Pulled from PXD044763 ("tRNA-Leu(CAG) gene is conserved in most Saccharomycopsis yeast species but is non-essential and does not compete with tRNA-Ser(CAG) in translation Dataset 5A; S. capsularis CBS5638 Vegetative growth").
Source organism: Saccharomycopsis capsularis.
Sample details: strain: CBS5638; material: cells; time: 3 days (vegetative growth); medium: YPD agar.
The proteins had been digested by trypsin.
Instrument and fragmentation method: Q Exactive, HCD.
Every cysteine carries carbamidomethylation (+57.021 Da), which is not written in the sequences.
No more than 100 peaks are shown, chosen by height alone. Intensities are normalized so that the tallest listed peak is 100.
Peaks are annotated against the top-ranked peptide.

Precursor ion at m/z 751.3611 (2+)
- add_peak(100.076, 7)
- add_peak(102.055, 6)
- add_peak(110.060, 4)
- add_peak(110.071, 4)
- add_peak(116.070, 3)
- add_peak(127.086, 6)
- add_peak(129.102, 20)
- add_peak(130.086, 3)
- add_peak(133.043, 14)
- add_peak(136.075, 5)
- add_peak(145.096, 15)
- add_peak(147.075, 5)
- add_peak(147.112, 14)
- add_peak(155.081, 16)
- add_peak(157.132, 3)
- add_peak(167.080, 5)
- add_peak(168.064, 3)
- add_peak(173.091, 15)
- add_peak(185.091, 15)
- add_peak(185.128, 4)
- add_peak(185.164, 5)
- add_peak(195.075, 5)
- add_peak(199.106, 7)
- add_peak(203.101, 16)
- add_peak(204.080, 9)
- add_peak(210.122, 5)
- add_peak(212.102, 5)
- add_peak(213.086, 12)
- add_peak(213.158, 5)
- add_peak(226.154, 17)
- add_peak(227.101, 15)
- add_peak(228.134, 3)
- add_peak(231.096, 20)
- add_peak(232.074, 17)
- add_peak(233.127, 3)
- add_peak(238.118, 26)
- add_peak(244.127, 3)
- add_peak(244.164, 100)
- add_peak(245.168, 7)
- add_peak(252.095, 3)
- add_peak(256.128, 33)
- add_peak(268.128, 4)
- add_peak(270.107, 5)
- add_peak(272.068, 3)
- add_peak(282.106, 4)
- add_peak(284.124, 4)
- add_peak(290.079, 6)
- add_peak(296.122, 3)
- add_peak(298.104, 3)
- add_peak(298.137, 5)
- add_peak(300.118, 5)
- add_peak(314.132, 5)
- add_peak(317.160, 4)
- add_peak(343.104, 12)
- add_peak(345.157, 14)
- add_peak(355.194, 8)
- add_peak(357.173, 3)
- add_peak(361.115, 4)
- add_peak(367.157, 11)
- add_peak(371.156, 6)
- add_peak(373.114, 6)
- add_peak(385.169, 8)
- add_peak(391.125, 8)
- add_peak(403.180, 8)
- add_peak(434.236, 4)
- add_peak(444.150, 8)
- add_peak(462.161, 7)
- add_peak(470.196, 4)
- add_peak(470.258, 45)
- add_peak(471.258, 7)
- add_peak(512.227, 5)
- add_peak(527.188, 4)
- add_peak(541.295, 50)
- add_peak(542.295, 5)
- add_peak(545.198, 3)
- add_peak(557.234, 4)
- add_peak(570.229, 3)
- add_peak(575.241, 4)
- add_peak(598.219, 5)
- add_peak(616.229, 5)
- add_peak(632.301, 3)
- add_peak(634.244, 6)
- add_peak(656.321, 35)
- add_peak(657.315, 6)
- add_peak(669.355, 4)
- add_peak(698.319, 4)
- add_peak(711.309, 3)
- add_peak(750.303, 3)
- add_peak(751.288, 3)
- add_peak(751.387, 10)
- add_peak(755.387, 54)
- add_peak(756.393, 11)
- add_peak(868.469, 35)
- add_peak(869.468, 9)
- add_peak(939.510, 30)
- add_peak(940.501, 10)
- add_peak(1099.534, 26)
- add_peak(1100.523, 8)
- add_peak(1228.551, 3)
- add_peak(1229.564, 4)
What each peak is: y2 at 244.164; y7 at 755.387; y5 at 541.295; y4 at 470.258; y8 at 868.469; y6 at 656.321; b3-H2O at 256.128; y9 at 939.510; y10 at 1099.534; int(TE) at 231.096; y1-H2O at 129.102; y2-H2O at 226.154; int(CA) at 232.074; int(TT) at 203.101; b2-H2O at 155.081; int(TT-H2O) at 185.091; int(PE) at 227.101; b2 at 173.091; a2 at 145.096; int(CAI) at 345.157; imm. C(cam) at 133.043; y1 at 147.112; int(ECA-H2O) at 343.104; int(TE-H2O) at 213.086; y7 isotope at 756.393; int(CA-CO) at 204.080; y8 isotope at 869.468; y3-H2O at 355.194; b4 at 403.180; b4-H2O at 385.169; int(TEC) at 391.125; y2 isotope at 245.168; int(PE-CO) at 199.106; y4 isotope at 471.258; int(TECA) at 462.161; int(EC) at 290.079; b6 at 634.244; imm. E at 102.055; int(TEC-H2O) at 373.114; y5 isotope at 542.295; int(IV-CO) at 185.164; int(APE) at 298.137; int(IV) at 213.158; int(ECA) at 361.115; int(AI) at 185.128; int(DAP) at 284.124; y1-NH3 at 130.086; int(EC-H2O) at 272.068; b5-H2O at 545.198; int(AI-CO) at 157.132
Top hit: ATTECAIVDAPEPK (confidence 0.99)
PTMs: only the fixed ones; Molecular formula: C63H104N16O24S; Precursor error: -3.6 ppm; Bond coverage: 10 of 13; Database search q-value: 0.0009; Source protein: Chaperone ATPase (DASC09_038760, A0AAV5QPB2); Peptide ends: one end was not made by the enzyme